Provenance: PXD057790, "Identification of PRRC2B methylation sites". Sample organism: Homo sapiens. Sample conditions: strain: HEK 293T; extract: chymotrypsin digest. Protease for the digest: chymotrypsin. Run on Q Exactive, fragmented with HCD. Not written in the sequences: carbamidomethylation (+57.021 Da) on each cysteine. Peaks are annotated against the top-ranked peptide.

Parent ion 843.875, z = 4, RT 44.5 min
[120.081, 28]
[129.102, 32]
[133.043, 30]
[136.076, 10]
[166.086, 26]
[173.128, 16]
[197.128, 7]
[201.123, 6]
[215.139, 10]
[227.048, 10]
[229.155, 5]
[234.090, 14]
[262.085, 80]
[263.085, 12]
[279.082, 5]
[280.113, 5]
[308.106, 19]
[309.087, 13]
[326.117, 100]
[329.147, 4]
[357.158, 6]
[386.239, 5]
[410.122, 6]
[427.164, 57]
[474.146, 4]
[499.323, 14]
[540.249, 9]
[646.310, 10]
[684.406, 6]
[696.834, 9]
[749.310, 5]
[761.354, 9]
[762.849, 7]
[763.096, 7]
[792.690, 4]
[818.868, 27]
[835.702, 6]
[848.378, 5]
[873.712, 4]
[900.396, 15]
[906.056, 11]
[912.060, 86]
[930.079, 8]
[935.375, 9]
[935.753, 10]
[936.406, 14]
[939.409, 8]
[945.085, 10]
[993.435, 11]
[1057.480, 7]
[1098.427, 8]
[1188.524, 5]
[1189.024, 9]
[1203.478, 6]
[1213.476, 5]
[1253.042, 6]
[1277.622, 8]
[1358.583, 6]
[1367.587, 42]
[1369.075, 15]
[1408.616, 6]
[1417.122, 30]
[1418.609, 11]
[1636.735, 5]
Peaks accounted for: 166.086 y1; 326.117 y2; 427.164 y3; 540.249 y4; 201.123 b2; 386.239 b4; 499.323 b5; 646.310 b11(2+); 696.834 b12(2+); 761.354 b13(2+); 1636.735 b14; 818.868 b14(2+); 900.396 b15(2+); 993.435 b17(2+); 1057.480 b18(2+); 1188.524 b20(2+); 792.690 b20(3+); 1253.042 b21(2+); 835.702 b21(3+); 873.712 b22(3+); 1367.587 b23(2+); 912.060 b23(3+); 1417.122 b24(2+); 945.085 b24(3+); 308.106 y2-H2O; 1358.583 b23-H2O(2+); 1408.616 b24-NH3(2+); 173.128 a2; 197.128 int IT-H2O; 215.139 int IT; 234.090 int TC-CO; 262.085 int TC; 329.147 int NDV; 474.146 int DEND; 120.081 immonium F; 133.043 immonium C(cam); 136.076 immonium Y; 1189.024 b20(2+) 13C
What it could be: {"SLKGIKTCNCETEDYGEKFDENDVITCF": 0.99}
Modifications: only the fixed ones
Elemental formula: C142H218N36O53S3
Monoisotopic mass: 3371.4632 Da
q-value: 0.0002
Protein's organism: Homo sapiens
Residues whose order the peaks leave open: S1-L2, K3-G4, K6-E11, G16-E17, F19-D20